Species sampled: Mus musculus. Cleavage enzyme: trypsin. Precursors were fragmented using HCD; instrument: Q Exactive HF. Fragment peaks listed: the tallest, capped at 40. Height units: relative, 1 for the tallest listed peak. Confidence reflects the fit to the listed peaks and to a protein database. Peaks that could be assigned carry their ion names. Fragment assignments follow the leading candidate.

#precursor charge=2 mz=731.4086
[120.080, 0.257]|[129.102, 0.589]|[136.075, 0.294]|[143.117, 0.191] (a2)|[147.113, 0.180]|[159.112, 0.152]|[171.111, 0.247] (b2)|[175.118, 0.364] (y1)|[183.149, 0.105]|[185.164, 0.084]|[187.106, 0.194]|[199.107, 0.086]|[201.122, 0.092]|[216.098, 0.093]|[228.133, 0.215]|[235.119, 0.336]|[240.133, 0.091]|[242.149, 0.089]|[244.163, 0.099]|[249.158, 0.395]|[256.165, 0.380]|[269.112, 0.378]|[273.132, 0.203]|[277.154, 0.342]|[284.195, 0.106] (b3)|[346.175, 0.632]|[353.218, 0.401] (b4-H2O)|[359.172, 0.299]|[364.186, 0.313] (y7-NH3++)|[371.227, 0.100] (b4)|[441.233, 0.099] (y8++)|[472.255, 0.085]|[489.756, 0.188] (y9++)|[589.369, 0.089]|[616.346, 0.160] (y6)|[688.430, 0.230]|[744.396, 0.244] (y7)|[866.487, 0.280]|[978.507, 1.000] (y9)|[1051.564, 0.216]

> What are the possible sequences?
GILSLPHQASPVSR
Confidence: 99%

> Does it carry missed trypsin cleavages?
Zero.

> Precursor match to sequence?
theoretical_mz=731.4123; error=-5.0 ppm.

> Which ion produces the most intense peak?
Ion: y9. m/z: 978.507. Corresponds to the last 9 residues (PHQASPVSR), charge 1+.

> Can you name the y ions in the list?
y1, y6, y7, y8 and y9.